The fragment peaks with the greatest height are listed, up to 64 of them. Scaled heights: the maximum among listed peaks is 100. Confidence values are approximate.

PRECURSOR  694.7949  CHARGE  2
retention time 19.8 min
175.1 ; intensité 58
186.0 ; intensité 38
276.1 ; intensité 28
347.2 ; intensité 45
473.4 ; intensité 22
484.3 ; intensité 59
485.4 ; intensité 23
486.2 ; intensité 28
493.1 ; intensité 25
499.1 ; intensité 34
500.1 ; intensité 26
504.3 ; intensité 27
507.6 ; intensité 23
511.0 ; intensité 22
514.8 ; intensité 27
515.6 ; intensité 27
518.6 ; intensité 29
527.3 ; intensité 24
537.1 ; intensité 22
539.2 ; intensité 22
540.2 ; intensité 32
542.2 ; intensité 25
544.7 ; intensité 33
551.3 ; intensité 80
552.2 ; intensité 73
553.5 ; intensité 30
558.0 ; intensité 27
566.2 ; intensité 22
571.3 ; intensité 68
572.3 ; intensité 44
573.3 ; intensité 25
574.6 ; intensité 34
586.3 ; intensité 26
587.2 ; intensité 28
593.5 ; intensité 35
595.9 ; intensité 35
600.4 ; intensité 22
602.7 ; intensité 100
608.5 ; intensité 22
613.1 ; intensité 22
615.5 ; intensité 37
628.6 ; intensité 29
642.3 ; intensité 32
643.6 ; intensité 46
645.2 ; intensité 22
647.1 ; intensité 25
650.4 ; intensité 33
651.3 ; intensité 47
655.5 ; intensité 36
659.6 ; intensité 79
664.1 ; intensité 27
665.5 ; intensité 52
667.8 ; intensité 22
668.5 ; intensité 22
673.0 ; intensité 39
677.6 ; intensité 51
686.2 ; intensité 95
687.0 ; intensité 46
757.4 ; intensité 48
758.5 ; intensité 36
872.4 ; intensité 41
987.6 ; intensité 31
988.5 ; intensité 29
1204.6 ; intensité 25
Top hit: ANTDDDWSHATR
Confidence: 0.99
Precursor error: -0.0 ppm
Residues the ladder does not order: A1-N2, T3-D4
Identified fragments:
y1+: 175.1
y2+: 276.1
y3+: 347.2
y4+: 484.3
y5+: 571.3
y6+: 757.4
y7+: 872.4
y8+: 987.6
b2+: 186.0
y4+ 13C: 485.4

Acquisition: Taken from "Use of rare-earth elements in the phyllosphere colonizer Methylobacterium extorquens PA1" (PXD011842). The sample originates from Methylorubrum extorquens PA1. The sample: strain: PA1; material: bacterial cells. Protein cleavage by trypsin. Data were collected with HCD fragmentation on Orbitrap Fusion. Low-resolution MS/MS; allow 0.5 m/z on fragment masses.